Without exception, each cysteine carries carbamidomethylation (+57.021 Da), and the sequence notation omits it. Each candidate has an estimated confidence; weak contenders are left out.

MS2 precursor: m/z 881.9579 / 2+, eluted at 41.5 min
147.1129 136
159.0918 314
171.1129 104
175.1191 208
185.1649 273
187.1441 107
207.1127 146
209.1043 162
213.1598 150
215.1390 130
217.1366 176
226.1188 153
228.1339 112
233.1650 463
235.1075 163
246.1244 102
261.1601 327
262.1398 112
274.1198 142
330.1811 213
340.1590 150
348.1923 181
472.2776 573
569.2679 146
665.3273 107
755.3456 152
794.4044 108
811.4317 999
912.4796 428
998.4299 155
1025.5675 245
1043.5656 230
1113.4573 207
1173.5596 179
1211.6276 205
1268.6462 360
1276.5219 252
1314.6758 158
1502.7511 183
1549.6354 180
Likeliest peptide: IFSFGGELTPNQPIDK
Confidence: 99%
Chemical formula: C81H123N19O25
Precursor neutral mass: 1761.901 Da
Fragment matches: y1 (147.1129), y2 (262.1398), y4 (472.2776), y7 (811.4317), y8 (912.4796), y9 (1025.5675), y11 (1211.6276), y12 (1268.6462), y14 (1502.7511), b2 (261.1601), b3 (348.1923), y7-NH3 (794.4044), b3-H2O (330.1811), a2 (233.1650), int(LT-CO) (187.1441), int(FS-CO) (207.1127), int(LT) (215.1390), int(QP) (226.1188), int(FS) (235.1075), int(PNQ) (340.1590), int(PNQPID) (665.3273)

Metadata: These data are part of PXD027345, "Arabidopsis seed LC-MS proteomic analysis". Taxonomy: Arabidopsis thaliana. Freeze-dried seeds extracted in Tris/sucrose/KCl/MgCl2 buffer with cycloheximide and chloramphenicol; chloroform/methanol precipitation; tryptic digest; Oasis HLB SPE cleanup; nanoAcquity 2-D UPLC coupled to Q Exactive HF. The digestion used trypsin. Instrument = Q Exactive HF; fragmentation = HCD.